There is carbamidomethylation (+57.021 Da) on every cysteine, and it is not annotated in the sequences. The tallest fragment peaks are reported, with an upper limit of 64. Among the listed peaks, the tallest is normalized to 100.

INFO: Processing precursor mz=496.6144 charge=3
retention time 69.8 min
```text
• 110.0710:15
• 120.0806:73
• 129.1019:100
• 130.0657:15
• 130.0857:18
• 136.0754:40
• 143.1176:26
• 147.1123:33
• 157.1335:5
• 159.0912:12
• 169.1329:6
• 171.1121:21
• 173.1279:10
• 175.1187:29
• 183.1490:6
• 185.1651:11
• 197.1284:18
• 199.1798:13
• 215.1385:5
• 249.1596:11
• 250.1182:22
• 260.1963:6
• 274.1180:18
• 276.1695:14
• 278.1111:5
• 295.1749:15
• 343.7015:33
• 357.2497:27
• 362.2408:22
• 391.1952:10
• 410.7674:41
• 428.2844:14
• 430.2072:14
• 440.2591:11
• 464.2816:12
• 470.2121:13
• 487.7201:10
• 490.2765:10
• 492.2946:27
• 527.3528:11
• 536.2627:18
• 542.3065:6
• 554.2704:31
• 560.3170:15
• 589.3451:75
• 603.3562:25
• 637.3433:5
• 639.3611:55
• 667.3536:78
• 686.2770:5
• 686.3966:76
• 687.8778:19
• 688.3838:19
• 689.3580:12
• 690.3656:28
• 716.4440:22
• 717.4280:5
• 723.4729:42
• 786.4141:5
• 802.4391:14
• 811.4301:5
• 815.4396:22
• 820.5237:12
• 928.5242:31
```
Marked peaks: 686.40 [y6], 589.35 [y5], 120.08 [imm(F)], 343.70 [y6^2+], 928.52 [y8], 175.12 [y1], 492.29 [y4], 143.12 [a2], 815.44 [y7], 171.11 [b2], 688.38 [y12^2+ isotope], 687.88 [y12^2+], 560.32 [b5], 295.17 [y5^2+], 802.44 [b7], 542.31 [b5-18]
Top candidate: IGNFKIEPPGLFR - fairly high
Monoisotopic mass: 1486.8296 Da
Precursor error: -5.5 ppm
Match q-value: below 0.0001
Observed mass: 1486.821 Da
Order not shown by the fragments: N3-K5, G10-F12
Further peaks fit a co-eluting peptide: RYFSLPPVVAPLK, charge 3, m/z 496.30; its peaks: 147.11 [y1], 260.20 [y2], 357.25 [y3], 428.28 [y4], 527.35 [y5], 554.27 [b4], 667.35 [b5], 723.47 [y7], 820.52 [y8]

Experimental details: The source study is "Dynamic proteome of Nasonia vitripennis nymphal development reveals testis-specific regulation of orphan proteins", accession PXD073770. The sample under study is from Nasonia vitripennis. The protease used was trypsin. Instrument = Q Exactive HF.